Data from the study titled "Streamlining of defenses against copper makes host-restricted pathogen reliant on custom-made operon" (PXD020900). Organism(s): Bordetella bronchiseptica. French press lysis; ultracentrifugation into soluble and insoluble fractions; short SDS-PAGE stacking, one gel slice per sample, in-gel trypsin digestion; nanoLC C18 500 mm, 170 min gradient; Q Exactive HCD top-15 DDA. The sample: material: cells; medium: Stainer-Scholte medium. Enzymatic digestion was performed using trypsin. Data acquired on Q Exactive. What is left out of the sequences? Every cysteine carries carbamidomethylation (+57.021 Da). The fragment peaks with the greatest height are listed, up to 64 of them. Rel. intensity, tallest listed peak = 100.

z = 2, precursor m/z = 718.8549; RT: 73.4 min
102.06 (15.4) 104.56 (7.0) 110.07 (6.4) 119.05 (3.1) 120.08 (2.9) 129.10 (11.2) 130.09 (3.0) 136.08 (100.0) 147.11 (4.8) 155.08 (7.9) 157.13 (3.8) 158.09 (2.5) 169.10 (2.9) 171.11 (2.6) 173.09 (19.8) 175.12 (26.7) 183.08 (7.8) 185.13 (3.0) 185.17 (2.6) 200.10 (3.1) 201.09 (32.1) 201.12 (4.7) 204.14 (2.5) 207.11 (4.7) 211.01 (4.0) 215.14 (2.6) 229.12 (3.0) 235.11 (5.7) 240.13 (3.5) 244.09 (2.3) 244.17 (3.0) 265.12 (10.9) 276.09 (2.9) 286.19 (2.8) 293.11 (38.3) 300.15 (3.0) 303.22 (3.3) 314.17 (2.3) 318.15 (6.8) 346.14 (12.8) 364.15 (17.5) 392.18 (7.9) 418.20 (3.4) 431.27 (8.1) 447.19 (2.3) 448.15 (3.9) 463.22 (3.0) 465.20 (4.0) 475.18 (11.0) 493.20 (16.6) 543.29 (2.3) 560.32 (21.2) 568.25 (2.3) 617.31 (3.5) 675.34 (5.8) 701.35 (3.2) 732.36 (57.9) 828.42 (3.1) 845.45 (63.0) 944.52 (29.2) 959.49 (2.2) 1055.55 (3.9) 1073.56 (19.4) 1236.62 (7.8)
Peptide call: EAYEVLGDEQKR [high]
Formula: C61H97N17O23
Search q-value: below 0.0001
Protein: Chaperone protein DnaJ (dnaJ, Q7WGI5)
Protein positions: 52-63
Species: Bordetella bronchiseptica
Observed mass: 1435.695 Da
Order not fixed by the main ion series: E1-A2
Fragment ions: 102.06 a(1) | 136.08 Imm-Y | 158.09 y(1)-NH3 | 171.11 int. LG | 173.09 a(2) | 175.12 y(1) | 183.08 b(2)-H2O | 201.09 b(2) | 201.12 int. EV-CO | 207.11 int. AY-CO | 229.12 int. EV | 235.11 int. AY | 265.12 int. YE-CO | 286.19 y(2)-NH3 | 293.11 int. YE | 303.22 y(2) | 346.14 b(3)-H2O | 364.15 b(3) | 392.18 int. YEV | 431.27 y(3) | 463.22 int. AYEV | 465.20 a(4) | 475.18 b(4)-H2O | 493.20 b(4) | 543.29 y(4)-NH3 | 560.32 y(4) | 675.34 y(5) | 732.36 y(6) | 828.42 y(7)-NH3 | 845.45 y(7) | 944.52 y(8) | 1055.55 y(9)-H2O | 1073.56 y(9) | 1236.62 y(10)